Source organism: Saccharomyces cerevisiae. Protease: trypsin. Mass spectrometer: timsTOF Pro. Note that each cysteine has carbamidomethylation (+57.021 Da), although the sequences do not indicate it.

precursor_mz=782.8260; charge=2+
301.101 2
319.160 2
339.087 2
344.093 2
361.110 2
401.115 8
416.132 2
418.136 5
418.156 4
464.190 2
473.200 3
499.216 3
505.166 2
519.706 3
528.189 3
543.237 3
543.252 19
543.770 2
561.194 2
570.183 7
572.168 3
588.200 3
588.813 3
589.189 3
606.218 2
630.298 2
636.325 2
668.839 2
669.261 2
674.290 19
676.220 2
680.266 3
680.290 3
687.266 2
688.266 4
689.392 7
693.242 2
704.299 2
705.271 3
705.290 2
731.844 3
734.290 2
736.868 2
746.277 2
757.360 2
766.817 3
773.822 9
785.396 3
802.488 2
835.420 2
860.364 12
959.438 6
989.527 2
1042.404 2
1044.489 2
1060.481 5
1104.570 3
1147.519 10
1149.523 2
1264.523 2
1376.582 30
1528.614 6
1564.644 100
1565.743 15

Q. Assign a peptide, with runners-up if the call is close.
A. GMNDSTVWMSHGDK
Assignment confidence: 0.99

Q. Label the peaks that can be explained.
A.
y3 319.160
b4-NH3 401.115
b4 418.136
int NDST 418.156
b5 505.166
y5 543.252
b6-H2O 588.200
b6-NH3 589.189
b6 606.218
y6 674.290
y12-NH3^2+ 680.290
b7-H2O 687.266
b7-NH3 688.266
b7 705.290
p-H2O^2+ 773.822
y7 860.364
y8 959.438
y9 1060.481
y10 1147.519
y12 1376.582
p 1564.644

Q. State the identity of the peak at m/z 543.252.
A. m/z 543.252 is assigned as y5, that is, the last 5 residues (SHGDK), charge 1+.